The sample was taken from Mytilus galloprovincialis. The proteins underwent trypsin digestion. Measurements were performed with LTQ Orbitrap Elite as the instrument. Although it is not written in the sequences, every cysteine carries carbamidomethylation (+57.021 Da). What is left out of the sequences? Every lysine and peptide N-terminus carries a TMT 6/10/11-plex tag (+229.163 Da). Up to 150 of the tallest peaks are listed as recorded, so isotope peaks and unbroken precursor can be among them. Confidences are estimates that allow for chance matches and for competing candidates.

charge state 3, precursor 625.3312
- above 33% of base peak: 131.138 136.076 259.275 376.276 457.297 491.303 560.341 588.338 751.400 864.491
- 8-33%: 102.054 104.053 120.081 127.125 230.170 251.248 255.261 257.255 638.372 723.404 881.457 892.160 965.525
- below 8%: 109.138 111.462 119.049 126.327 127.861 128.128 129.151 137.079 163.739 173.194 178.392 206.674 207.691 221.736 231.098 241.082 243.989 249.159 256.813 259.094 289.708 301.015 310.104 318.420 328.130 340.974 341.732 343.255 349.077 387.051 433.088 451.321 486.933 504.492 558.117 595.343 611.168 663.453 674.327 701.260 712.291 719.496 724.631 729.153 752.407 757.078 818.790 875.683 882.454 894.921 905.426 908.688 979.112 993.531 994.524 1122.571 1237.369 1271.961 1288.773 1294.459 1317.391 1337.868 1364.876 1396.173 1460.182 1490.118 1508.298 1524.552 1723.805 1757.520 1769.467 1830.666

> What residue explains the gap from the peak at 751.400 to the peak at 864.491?
Here the gap is 113.091, a match for leucine or isoleucine (L/I) with its residue mass of 113.084.

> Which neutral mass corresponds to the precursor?
1872.972 Da [(m/z − 1.00728) × 3].

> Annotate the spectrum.
376.276 y1 +K, 491.303 y2 +D, 638.372 y3 +F, 881.457 y5 +EN, 343.255 b1 +L, 457.297 b2 +N, 588.338 b3 +M, 751.400 b4 +Y, 864.491 b5 +L, 993.531 b6 +E, 1122.571 b7 +E, 560.341 a3, 723.404 a4, 231.098 EE-CO internal, 241.082 EE-H2O internal, 259.094 EE internal, 102.054 imm E, 104.053 imm M, 120.081 imm F, 136.076 imm Y, 230.170 tag ion, 127.125 tag reporter, 128.128 tag reporter, 131.138 tag reporter, 137.079 imm Y iso1, 752.407 b4 iso1, 882.454 y5 iso1

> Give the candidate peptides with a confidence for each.
LNMYLEENFDK
Match probability: 99%
Competing matches: none found

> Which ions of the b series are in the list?
b1, b2, b3, b4, b5, b6 and b7.